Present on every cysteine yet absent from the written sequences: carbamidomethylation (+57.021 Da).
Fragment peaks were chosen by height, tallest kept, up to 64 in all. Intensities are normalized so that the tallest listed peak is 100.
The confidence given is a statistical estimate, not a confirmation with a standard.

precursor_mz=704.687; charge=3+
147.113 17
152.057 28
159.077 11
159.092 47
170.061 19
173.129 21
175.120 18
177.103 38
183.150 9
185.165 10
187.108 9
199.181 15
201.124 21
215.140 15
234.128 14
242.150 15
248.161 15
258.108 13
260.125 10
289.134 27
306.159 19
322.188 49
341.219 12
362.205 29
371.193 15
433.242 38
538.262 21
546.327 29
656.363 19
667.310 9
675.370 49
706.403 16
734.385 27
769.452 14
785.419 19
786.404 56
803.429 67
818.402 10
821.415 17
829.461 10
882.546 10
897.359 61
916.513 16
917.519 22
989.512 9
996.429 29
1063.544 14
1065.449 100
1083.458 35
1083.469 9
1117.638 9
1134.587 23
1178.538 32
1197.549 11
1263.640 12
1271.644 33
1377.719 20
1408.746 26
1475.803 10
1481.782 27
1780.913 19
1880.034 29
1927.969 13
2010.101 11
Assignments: y(1) (147.113), y(2) (248.161), y(3) (362.205), y(4) (433.242), y(5) (546.327), y(6) (675.370), y(7) (803.429), y(8) (916.513), b(2) (187.108), b(5) (538.262), b(6) (667.310), b(8) (897.359), b(9) (996.429), b(10) (1083.458), y(7)-H2O (785.419), y(7)-NH3 (786.404), b(10)-H2O (1065.449), b(11)-H2O (1178.538), internal SL-CO (173.129), internal SL (201.124), internal IQ (242.150), internal QE (258.108), internal IQE (371.193)
Proposed peptide: VSVHDEDDVSLIQELANTK - 99%
Modified residues: none
Formula: C89H146N24O35
Theoretical neutral mass: 2111.0382 Da
Backbone bonds with an ion: 14 of 18
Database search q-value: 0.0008
Precursor neutral mass: 2111.039 Da
Stretches of unproven order: V1-S2, V3-D5

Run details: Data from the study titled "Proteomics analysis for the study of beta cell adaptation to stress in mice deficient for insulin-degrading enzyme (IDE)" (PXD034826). Taxon: Mus musculus. Recorded for this sample: strain: NOD; material: pancreatic islets. The peptides come from proteins digested with trypsin. MS used: timsTOF. Note that fragments of known charge are reported as if singly charged.